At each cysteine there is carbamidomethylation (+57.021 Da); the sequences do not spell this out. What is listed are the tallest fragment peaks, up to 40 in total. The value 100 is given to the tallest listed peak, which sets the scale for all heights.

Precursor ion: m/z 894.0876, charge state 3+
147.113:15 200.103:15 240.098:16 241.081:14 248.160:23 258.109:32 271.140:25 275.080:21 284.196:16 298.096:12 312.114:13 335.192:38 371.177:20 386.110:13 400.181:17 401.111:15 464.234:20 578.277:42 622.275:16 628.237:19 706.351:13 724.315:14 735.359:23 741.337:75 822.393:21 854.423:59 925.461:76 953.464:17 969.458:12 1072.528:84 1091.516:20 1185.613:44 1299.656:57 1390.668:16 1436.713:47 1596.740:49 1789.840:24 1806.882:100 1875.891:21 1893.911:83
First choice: AAQECNISPLCHNLFALYNESTK
Confidence: 0.99
Other possibilities: none
PTMs: only the fixed ones; Calculated mass: 2679.2421 Da; Cleavages seen: 17 of 22; Source protein: Tyrosine-protein kinase (Jak1, A0A8C2LLJ5); Precursor neutral mass: 2679.241 Da; Residues whose order the peaks leave open: A1-Q3, C5-I7, P9-L10
Fragment annotation: 147.113: y1, 248.160: y2, 335.192: y3, 464.234: y4, 578.277: y5, 741.337: y6, 371.177: y6++, 854.423: y7, 925.461: y8, 1072.528: y9, 1185.613: y10, 1299.656: y11, 1436.713: y12, 1596.740: y13, 1806.882: y15, 1893.911: y16, 271.140: b3, 400.181: b4, 724.315: y6-NH3, 1789.840: y15-NH3, 1875.891: y16-H2O, 200.103: int AQ, 240.098: int QE-H2O, 258.109: int QE, 275.080: int CN, 298.096: int CH, 622.275: int PLCHN, 735.359: int PLCHNL

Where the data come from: The biological source of the sample is Cricetulus griseus. Experimental condition: strain: CHO cells; material: cells; extract: membrane fraction. The protease here was trypsin. Measured on Q Exactive HF. Note that fragments of known charge are reported as if singly charged.